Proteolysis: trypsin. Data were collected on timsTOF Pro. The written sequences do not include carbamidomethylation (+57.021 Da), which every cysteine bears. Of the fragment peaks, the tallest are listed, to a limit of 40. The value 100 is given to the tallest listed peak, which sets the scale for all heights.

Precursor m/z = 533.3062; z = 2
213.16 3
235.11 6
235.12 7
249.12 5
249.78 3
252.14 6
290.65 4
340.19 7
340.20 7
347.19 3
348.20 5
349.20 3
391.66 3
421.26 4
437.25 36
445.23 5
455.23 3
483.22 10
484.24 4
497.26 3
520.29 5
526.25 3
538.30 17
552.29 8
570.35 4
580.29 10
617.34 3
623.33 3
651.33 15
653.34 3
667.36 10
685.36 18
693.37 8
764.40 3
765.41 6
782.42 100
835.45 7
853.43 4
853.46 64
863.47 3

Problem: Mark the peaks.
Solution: [(782.42, "y7"), (853.46, "y8"), (437.25, "y4"), (685.36, "y6"), (538.30, "y5"), (580.29, "PFTPH internal"), (667.36, "y6-18"), (693.37, "PFTPHL internal"), (835.45, "y8-18"), (340.20, "y3"), (348.20, "PHL internal"), (520.29, "y5-18"), (764.40, "y7-18"), (863.47, "b8"), (213.16, "b2")]

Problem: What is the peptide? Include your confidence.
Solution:
1. LVAPFTPHLA - 0.99

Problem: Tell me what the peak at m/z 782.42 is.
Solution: Assignment for m/z 782.42: y7, i.e. the last 7 residues (PFTPHLA), charge 1+.

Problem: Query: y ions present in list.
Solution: y3, y4, y5, y6, y7 and y8.

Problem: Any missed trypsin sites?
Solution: It has none.